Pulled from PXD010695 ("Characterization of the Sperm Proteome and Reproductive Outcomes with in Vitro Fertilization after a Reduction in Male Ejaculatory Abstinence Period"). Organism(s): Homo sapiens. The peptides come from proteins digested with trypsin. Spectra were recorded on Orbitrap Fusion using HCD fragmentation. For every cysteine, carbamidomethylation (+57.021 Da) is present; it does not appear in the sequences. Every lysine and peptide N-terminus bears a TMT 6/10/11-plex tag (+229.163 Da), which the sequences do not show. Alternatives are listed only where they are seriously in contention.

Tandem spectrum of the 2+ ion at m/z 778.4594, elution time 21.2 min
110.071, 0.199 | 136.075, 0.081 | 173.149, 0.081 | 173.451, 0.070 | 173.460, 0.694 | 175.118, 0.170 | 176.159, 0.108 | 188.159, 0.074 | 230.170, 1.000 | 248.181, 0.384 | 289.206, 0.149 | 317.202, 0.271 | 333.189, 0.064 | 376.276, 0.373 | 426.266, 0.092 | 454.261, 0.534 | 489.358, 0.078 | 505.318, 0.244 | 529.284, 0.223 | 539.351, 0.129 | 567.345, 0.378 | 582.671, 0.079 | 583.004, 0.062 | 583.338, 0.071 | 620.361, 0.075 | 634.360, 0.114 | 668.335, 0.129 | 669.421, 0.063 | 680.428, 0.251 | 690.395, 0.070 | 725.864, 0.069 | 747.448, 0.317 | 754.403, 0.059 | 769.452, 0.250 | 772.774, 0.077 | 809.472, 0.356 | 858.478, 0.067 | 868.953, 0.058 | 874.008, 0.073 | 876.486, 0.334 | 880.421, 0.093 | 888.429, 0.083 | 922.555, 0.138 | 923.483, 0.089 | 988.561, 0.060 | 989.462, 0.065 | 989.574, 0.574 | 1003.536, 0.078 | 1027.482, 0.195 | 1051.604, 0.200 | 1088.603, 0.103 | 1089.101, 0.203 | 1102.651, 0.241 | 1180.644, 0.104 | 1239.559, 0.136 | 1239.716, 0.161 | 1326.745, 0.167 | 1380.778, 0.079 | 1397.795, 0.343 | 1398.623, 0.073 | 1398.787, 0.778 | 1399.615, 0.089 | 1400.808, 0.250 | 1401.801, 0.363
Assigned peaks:
y1	376.276
y2	505.318
y3	634.360
y4	747.448
y5	876.486
y6	989.574
y7	1102.651
y8	1239.716
y8++	620.361
b1	317.202
b2	454.261
b3	567.345
b4	680.428
b5	809.472
b6	922.555
b7	1051.604
b8	1180.644
y5-H2O	858.478
a1	289.206
a2	426.266
a3	539.351
p-H2O++	769.452
imm. H	110.071
intact tag	230.170
Possible sequences:
  SHILELEEK (prob. 0.99)
PTMs: only the fixed ones; Matched intensity: 52%; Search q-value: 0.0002; Protein: E3 ubiquitin-protein ligase TRIM38 (TRIM38, O00635); Position in protein: 228-236; Taxon: Homo sapiens